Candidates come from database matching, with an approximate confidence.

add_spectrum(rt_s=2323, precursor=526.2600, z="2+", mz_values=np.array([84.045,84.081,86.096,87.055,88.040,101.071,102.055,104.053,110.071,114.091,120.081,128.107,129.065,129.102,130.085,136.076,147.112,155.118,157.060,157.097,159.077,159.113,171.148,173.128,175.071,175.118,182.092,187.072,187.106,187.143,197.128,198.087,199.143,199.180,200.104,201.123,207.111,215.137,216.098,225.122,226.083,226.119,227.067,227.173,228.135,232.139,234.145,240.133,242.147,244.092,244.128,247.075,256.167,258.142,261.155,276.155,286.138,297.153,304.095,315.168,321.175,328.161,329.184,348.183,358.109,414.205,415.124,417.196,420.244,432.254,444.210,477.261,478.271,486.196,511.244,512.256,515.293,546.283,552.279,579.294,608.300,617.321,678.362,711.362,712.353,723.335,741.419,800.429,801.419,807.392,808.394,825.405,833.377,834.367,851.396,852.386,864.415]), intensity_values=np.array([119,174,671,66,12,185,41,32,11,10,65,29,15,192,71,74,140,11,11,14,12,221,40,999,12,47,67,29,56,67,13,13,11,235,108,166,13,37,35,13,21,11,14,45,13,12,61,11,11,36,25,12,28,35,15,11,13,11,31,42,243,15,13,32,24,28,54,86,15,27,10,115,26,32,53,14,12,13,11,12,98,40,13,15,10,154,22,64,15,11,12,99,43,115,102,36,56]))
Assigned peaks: y(1)+ = 147.112 | y(2)+ = 234.145 | y(3)+ = 321.175 | y(4)+ = 420.244 | y(5)+ = 477.261 | y(6)+ = 608.300 | y(7)+ = 723.335 | y(8)+ = 851.396 | b(2)+ = 201.123 | b(3)+ = 329.184 | b(4)+ = 444.210 | y(1)-H2O+ = 129.102 | y(1)-NH3+ = 130.085 | y(8)-H2O+ = 833.377 | y(8)-NH3+ = 834.367 | y(8)-H2O++ = 417.196 | a(2)+ = 173.128 | SS-H2O internal = 157.060 | GV internal = 157.097 | VS-CO internal = 159.113 | SS internal = 175.071 | VS internal = 187.106 | QD-CO internal = 216.098 | GVS-H2O internal = 226.119 | LQ internal = 242.147 | QD internal = 244.092 | GVS internal = 244.128 | DM internal = 247.075 | DMG internal = 304.095 | immonium Q-NH3 = 84.045 | immonium K-NH3 = 84.081 | immonium L/I = 86.096 | immonium D = 88.040 | immonium Q = 101.071 | immonium M = 104.053
Ranking:
#1 SLQDMGVSSK (90%)
Modifications: none; Matched intensity: 68%; Cleavages seen: 8 of 9; Protein match: Polyamine transporter 3 (TPO3, Q06451); Stretches of unproven order: S1-L2

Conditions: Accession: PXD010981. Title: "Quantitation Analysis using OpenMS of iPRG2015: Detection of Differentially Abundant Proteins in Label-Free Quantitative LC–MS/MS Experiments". The sample analysed here came from Saccharomyces cerevisiae. Cleaved with trypsin. The measurements used Q Exactive as the mass spectrometer and HCD for fragmentation.